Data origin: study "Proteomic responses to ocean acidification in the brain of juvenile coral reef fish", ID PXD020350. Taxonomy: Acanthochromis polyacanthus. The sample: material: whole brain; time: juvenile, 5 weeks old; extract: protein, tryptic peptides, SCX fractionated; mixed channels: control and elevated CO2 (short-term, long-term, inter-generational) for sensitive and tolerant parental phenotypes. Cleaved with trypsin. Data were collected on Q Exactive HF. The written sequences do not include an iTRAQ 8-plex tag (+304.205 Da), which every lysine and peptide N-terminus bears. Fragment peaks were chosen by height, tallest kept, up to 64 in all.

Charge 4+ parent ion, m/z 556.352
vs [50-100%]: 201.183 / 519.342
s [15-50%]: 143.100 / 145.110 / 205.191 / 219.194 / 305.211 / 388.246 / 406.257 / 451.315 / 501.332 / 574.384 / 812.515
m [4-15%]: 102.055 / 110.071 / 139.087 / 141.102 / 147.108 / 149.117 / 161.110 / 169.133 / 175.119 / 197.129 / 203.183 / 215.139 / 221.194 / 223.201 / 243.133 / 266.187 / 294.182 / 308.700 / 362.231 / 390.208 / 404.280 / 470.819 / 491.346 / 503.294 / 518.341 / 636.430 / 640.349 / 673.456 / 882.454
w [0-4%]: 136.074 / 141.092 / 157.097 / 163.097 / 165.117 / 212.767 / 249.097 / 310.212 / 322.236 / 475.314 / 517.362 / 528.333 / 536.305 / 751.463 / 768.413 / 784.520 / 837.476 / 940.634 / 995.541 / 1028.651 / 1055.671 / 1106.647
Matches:
- TLPPVLELDGKK (prob. 0.99)
PTMs: only the fixed ones | Formula: C81[13C]21H176N23[15N]3O27 | Monoisotopic mass: 2221.3814 Da | Matched intensity: 35% | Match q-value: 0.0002 | Protein's organism: Acanthochromis polyacanthus | Measured neutral mass: 2221.379 Da | Residues the ladder does not order: P3-V5, L6-L8, G10-K11
Assignments: 519.342 -> b2 | 406.257 -> b1 | 451.315 -> y1 | 501.332 -> b2-H2O | 305.211 -> tag ion | 812.515 -> b5 | 491.346 -> a2 | 294.182 -> internal PPV | 102.055 -> Imm-E | 470.819 -> y3++ | 310.212 -> internal PVL | 536.305 -> internal PPVLE | 784.520 -> a5 | 940.634 -> y3 | 528.333 -> y4++
Likely co-fragmented peptide: VLGVLNQHLNTR, charge 3, m/z 556.67; its peaks: 175.119 -> y1 | 390.208 -> y3 | 503.294 -> y4 | 517.362 -> b2 | 574.384 -> b3 | 640.349 -> y5 | 882.454 -> y7